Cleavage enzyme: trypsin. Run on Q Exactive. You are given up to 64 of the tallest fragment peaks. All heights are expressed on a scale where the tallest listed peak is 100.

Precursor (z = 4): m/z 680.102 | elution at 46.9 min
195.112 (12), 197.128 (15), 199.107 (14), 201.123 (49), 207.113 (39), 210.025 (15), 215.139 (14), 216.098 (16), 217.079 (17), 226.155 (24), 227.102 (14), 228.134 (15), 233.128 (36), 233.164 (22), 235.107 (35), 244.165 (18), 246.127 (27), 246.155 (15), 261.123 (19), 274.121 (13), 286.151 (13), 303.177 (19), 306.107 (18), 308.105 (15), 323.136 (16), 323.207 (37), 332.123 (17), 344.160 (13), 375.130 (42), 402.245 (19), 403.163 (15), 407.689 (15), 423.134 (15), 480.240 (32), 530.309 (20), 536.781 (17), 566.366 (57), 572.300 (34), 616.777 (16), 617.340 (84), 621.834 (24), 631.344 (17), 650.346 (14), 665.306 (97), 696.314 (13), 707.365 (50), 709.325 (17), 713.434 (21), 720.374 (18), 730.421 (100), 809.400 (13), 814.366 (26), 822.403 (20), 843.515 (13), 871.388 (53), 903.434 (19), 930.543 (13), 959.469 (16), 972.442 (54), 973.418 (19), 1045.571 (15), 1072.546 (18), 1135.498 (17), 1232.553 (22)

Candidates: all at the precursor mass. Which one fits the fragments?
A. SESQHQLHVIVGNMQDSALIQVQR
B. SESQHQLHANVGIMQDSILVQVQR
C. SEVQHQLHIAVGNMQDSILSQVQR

The peptide is SEVQHQLHIAVGNMQDSILSQVQR (C). b and y ions with a match: 4 for A, 4 for B and 19 for C.

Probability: 99%
Explained peaks: [(303.177, "y2"), (402.245, "y3"), (530.309, "y4"), (617.340, "y5"), (730.421, "y6"), (843.515, "y7"), (930.543, "y8"), (1045.571, "y9"), (217.079, "b2"), (709.325, "b6"), (822.403, "b7"), (959.469, "b8"), (480.240, "b8++"), (1072.546, "b9"), (536.781, "b9++"), (572.300, "b10++"), (621.834, "b11++"), (650.346, "b12++"), (707.365, "b13++"), (286.151, "y2-NH3"), (228.134, "int(AVG)")]